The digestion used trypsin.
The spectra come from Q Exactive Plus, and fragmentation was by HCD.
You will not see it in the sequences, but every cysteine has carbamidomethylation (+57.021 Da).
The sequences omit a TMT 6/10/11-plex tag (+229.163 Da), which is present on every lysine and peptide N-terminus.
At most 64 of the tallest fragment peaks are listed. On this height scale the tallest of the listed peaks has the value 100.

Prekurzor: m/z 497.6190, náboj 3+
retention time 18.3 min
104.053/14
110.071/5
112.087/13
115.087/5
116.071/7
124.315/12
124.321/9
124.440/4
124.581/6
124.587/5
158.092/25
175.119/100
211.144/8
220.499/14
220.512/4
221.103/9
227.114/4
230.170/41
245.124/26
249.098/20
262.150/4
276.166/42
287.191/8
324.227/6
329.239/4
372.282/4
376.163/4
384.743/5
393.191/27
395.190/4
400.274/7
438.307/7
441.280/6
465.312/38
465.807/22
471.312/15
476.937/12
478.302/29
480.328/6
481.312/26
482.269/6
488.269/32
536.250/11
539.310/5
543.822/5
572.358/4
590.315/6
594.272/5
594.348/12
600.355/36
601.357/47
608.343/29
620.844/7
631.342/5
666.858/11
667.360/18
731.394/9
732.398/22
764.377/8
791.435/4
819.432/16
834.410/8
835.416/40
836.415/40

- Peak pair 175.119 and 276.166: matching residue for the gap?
  The spacing comes out at 101.047. That corresponds to threonine (T), residue mass 101.048.

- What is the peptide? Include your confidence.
  1) VGKPDMETR | 95%

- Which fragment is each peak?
  immonium M 104.053 | immonium R-NH3 112.087 | y1-NH3 158.092 | y1 175.119 | cleaved tag 230.170 | y2 276.166 | b1 329.239 | b5++ 478.302 | y4 536.250 | b6++ 543.822 | b7++ 608.343